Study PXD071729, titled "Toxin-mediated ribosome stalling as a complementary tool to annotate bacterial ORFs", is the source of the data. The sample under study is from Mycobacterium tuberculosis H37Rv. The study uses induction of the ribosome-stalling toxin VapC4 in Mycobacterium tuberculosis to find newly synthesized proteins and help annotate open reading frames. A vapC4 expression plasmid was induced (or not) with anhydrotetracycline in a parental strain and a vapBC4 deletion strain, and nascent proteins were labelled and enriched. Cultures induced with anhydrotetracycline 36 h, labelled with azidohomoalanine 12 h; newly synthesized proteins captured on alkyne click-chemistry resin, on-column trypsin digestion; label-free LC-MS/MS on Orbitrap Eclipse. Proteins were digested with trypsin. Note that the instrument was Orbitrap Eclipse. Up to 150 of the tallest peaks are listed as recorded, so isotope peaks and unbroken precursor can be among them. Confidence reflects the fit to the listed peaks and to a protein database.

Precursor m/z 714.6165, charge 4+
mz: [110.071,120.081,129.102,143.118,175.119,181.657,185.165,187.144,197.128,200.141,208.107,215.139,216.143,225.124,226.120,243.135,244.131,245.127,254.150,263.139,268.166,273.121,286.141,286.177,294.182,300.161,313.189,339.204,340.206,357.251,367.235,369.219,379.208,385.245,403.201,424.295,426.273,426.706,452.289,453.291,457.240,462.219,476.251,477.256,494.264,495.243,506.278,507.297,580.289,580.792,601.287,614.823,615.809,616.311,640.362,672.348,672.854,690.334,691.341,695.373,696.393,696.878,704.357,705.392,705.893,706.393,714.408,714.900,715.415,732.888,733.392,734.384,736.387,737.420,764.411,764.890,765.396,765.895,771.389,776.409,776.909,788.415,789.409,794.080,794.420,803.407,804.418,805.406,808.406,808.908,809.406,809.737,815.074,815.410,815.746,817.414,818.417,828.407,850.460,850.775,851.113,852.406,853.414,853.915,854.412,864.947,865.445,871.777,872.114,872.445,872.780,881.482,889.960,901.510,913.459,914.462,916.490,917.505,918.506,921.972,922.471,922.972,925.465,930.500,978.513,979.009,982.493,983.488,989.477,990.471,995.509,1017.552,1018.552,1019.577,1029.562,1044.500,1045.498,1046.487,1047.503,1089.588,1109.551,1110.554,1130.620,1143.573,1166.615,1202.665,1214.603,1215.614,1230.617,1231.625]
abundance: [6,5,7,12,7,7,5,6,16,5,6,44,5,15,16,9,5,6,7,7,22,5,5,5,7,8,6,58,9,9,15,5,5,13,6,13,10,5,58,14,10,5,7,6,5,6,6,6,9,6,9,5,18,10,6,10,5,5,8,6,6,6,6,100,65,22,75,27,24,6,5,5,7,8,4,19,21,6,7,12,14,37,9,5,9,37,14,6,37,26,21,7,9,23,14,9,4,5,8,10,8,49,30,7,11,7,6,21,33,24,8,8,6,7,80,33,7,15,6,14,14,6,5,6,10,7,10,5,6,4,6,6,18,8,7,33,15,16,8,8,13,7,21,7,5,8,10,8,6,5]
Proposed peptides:
1. ELGIDEDKLNISGGAIALGHPFGM[Oxidation]TGAR 0.99
Chemical formula: C123H199N35O41S
Calculated monoisotopic mass: 2854.4283 Da
Error: +3.0 ppm
Explained intensity: 40%
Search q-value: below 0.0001
Taxon: Mycobacterium tuberculosis
Annotation: 110.071 H immonium, 120.081 F immonium, 175.119 y1, 215.139 a2, 216.143 a2 13C, 225.124 b2-H2O, 243.135 b2, 273.121 internal-SGGA, 286.141 internal-GID, 313.189 internal-GAIA, 379.208 internal-ALGH, 426.706 y8++, 580.289 y11++, 580.792 y11++ 13C, 615.809 y12++, 616.311 y12++ 13C, 672.348 y13++, 672.854 y13++ 13C, 695.373 y21+++, 732.888 y16-CH4SO++, 733.392 y16-CH4SO++ 13C, 736.387 y15++, 764.890 y16++, 765.396 y16++ 13C, 765.895 y16++ 13C2, 776.409 y17-CH4SO++, 776.909 y17-CH4SO++ 13C, 808.406 y17++, 808.908 y17++ 13C, 809.406 y17++ 13C2, 815.074 y24+++, 815.410 y24+++ 13C, 815.746 y24+++ 13C2, 852.406 y8, 853.414 y8 13C, 854.412 y8 13C2, 864.947 y18++, 865.445 y18++ 13C, 871.777 y26+++, 872.114 y26+++ 13C, 872.445 y26+++ 13C2, 872.780 y26+++ 13C3, 913.459 y19-NH3++, 921.972 y19++, 922.471 y19++ 13C, 922.972 y19++ 13C2, 925.465 y9-CH4SO, 978.513 y20++, 979.009 y20++ 13C, 982.493 y10-CH4SO, 983.488 y10-CH4SO 13C, 995.509 b9-H2O, 1046.487 y10, 1109.551 b10-H2O, 1110.554 b10-H2O 13C, 1166.615 y12-CH4SO, 1230.617 y12, 1231.625 y12 13C
Probably mixed in: QPIATILEVAEDK, charge 2, m/z 713.89; its peaks: 226.120 b2, 339.204 b3, 462.219 y4, 690.334 y6, 1017.552 y9